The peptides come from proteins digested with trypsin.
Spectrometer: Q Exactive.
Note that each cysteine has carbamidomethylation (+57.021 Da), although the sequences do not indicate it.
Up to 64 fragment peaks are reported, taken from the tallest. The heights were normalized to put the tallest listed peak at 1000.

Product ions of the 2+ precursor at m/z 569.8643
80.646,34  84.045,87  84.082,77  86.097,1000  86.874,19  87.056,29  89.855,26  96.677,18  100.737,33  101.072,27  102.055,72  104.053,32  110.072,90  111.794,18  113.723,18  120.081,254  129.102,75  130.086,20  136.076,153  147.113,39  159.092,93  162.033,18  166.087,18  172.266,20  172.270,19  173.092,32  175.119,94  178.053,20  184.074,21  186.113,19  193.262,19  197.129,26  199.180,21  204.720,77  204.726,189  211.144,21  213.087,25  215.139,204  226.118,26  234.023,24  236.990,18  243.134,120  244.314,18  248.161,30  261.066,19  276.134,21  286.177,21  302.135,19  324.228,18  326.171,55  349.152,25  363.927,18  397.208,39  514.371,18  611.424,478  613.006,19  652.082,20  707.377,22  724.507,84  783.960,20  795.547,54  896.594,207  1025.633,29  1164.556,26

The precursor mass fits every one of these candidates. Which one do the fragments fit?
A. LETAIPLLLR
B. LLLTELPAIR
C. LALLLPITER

A = LETAIPLLLR. The b and y ions that match come to 8 for A, 2 for B and 2 for C.

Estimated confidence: high, 99%
Matched peaks: 84.045 = imm(E-H2O), 86.097 = imm(L/I), 102.055 = imm(E), 173.092 = internal-TA, 175.119 = y1, 211.144 = internal-IP, 215.139 = a2, 243.134 = b2, 286.177 = internal-TAI, 302.135 = internal-ETA, 324.228 = internal-IPL, 326.171 = b3-H2O, 397.208 = b4-H2O, 514.371 = y4, 611.424 = y5, 724.507 = y6, 795.547 = y7, 896.594 = y8, 1025.633 = y9